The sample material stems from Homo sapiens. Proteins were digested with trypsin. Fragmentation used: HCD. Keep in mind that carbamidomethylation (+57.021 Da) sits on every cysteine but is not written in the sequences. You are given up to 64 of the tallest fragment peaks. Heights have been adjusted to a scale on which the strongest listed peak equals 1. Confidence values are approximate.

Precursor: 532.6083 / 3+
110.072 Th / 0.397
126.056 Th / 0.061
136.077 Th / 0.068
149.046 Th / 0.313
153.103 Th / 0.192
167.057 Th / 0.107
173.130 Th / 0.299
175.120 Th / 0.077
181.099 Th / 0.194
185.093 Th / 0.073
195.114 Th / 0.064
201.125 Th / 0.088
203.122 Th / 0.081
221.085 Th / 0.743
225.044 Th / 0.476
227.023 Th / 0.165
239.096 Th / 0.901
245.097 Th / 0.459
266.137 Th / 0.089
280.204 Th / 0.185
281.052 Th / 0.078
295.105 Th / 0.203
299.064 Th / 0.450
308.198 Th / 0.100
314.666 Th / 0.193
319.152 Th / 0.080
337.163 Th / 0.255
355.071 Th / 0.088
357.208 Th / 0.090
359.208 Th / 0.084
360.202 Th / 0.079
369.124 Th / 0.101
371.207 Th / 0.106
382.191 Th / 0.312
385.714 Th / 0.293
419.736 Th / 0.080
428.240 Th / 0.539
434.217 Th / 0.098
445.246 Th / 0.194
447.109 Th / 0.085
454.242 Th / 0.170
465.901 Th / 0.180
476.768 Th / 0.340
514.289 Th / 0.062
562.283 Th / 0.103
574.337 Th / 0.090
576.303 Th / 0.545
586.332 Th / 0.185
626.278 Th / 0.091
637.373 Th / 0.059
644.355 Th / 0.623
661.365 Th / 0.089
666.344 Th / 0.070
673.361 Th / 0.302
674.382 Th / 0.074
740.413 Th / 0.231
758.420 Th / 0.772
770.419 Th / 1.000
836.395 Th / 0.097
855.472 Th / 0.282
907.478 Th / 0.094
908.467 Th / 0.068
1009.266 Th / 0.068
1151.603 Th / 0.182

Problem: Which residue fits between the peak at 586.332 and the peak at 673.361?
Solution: Gap 87.029: serine (S), residue mass 87.032.

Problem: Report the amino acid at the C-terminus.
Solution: Arginine, i.e. R.

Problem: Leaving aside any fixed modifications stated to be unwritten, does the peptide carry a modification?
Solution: Affirmative: oxidation on M4.

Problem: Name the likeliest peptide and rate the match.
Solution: ISPM[Oxidation]PFHPSQVSPR
Confidence: 99%

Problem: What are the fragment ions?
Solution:
mz,ion
110.072,imm(H)
173.130,a2
175.120,y1
201.125,b2
359.208,y3
382.191,int. PFH
385.714,y7^2+
454.242,y8^2+
465.901,y12^3+
576.303,y10^2+
586.332,y5
626.278,int. PM[Oxidation]PFH
673.361,y6
770.419,y7
907.478,y8
1151.603,y10